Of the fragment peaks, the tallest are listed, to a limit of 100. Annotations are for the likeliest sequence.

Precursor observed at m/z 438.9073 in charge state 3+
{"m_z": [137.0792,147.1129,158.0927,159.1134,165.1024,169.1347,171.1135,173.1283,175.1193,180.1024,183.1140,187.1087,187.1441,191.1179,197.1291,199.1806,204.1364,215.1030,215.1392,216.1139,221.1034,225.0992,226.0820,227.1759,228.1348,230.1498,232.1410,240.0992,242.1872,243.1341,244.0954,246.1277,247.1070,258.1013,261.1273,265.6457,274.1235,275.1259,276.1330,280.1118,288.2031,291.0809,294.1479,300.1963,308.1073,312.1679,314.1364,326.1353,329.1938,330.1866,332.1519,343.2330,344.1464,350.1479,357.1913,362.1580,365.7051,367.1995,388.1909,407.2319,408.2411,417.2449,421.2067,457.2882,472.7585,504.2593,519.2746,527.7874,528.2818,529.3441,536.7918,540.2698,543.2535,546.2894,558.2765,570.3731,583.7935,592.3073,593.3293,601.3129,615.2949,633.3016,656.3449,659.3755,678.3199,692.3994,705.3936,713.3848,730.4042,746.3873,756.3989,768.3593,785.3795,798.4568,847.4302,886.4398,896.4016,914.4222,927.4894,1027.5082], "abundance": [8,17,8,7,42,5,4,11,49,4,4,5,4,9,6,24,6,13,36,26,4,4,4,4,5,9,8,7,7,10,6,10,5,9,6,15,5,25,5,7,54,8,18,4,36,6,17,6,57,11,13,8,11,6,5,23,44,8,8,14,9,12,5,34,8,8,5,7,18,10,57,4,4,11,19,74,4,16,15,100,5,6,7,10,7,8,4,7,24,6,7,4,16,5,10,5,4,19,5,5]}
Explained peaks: {"y9^2+": 601.3129, "y8^2+": 536.7918, "y2": 288.2031, "y1": 175.1193, "a2": 215.1392, "y4-18": 528.2818, "y9-18^2+": 592.3073, "y3": 417.2449, "y5^2+": 330.1866, "y4": 546.2894, "b2": 243.1341, "y5": 659.3755, "y6^2+": 408.2411, "y7^2+": 472.7585, "y1-17": 158.0927, "y8-18^2+": 527.7874, "b8": 1027.5082, "y7-17": 927.4894, "int. EQER": 543.2535}
Peptide call: IEQERLEELR [99%]
Mods: none | Molecular formula: C55H95N17O20 | Monoisotopic mass: 1313.6939 Da | Intensity explained: 31% | Backbone bonds with an ion: 9 of 9 | Observed mass: 1313.700 Da
Probably mixed in: HHSPVYSVIM[Oxidation]K (3+, m/z 438.56): y1 147.1129, b2 275.1259, y2 294.1479, b3 362.1580, y3 407.2319, b5 558.2765, y5 593.3293, y6 756.3989

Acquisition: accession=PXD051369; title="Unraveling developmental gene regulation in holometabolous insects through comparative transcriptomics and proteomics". The material is from Bombyx mori. Sample conditions: material: whole animal; time: egg, freshly laid (white); stage: egg. Digestion: trypsin. Instrument: Orbitrap Exploris 480, HCD.